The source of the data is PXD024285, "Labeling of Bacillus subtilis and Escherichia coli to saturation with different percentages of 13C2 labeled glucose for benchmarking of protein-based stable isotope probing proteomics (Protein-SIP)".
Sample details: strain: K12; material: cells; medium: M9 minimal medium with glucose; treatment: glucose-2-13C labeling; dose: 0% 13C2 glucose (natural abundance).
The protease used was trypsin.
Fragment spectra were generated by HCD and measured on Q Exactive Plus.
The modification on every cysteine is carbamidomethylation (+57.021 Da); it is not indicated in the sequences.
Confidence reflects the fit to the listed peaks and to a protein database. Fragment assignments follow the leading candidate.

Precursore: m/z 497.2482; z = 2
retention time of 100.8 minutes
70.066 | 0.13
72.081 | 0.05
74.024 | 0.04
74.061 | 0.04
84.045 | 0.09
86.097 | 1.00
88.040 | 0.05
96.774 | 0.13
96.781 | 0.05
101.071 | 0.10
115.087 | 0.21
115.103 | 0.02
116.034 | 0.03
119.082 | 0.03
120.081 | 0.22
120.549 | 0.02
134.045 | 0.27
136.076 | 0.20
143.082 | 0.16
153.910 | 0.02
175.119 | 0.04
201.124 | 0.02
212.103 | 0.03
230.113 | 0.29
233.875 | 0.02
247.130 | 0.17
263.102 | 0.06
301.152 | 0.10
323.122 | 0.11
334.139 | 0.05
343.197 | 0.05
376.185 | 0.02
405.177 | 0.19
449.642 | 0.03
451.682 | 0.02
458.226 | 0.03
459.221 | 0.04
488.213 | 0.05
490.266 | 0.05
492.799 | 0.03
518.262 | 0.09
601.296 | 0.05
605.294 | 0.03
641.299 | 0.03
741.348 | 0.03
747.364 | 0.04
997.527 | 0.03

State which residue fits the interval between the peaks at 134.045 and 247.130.
The observed gap, 113.085, agrees with the residue mass of leucine or isoleucine (L/I), 113.084.

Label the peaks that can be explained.
134.045 is y1 +D; 247.130 is y2 +L; 143.082 is b2 +AA; 405.177 is b4 +FD; 518.262 is b5 +I; 747.364 is b7 +TQ; 116.034 is y1-H2O; 458.226 is y4-H2O; 601.296 is b6-H2O; 115.087 is a2; 490.266 is a5; 212.103 is int(TQ-H2O); 230.113 is int(TQ); 263.102 is int(FD); 334.139 is int(AFD); 343.197 is int(ITQ); 376.185 is int(FDI); 74.061 is imm. T; 84.045 is imm. Q-NH3; 86.097 is imm. L/I; 88.040 is imm. D; 101.071 is imm. Q; 120.081 is imm. F

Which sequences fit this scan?
1. AAFDITQLD (confidence 99%)

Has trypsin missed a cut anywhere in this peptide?
No, none.